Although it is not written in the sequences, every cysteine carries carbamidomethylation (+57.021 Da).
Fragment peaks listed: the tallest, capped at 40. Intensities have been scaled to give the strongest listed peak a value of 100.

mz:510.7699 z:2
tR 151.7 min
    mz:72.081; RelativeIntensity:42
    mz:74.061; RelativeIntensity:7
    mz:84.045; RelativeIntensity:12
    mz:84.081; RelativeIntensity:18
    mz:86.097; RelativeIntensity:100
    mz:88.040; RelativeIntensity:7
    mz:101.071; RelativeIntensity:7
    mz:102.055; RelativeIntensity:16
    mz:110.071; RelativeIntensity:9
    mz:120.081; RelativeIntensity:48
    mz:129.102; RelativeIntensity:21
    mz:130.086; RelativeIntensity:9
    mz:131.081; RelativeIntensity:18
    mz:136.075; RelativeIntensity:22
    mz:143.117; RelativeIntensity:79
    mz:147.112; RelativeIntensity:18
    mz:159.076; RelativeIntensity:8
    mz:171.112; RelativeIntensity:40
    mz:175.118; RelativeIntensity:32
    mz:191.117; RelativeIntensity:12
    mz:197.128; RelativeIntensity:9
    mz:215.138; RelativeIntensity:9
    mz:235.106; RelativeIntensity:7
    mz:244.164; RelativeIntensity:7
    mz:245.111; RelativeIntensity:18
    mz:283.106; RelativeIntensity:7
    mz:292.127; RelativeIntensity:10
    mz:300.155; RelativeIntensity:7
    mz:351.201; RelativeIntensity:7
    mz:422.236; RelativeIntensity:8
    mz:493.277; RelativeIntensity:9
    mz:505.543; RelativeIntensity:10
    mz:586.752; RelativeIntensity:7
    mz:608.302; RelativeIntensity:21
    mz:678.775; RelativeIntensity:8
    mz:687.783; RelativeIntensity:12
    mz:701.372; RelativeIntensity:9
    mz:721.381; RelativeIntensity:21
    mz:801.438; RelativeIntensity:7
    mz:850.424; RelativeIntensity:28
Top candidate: GLELDAAGFK, 99%
Mods: none | Molecular formula: C46H73N11O15 | Monoisotopic mass: 1019.5288 Da | Precursor mass error: -3.4 ppm | Share of listed intensity explained: 63% | Bonds covered: 7 of 9 | Observed mass: 1019.525 Da | Order not shown by the fragments: G1-L2, G8-F9
Peaks accounted for: 147.11 -> y1, 351.20 -> y3, 422.24 -> y4, 493.28 -> y5, 608.30 -> y6, 721.38 -> y7, 850.42 -> y8, 171.11 -> b2, 300.16 -> b3, 129.10 -> y1-H2O, 130.09 -> y1-NH3, 143.12 -> a2, 84.05 -> imm. E-H2O, 84.08 -> imm. K-NH3, 86.10 -> imm. L/I, 88.04 -> imm. D, 102.06 -> imm. E, 120.08 -> imm. F

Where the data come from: Experimental condition: organism: Synechococcus; treatment: cyanophage infection. The digestion used trypsin. Run on Q Exactive, fragmented with HCD.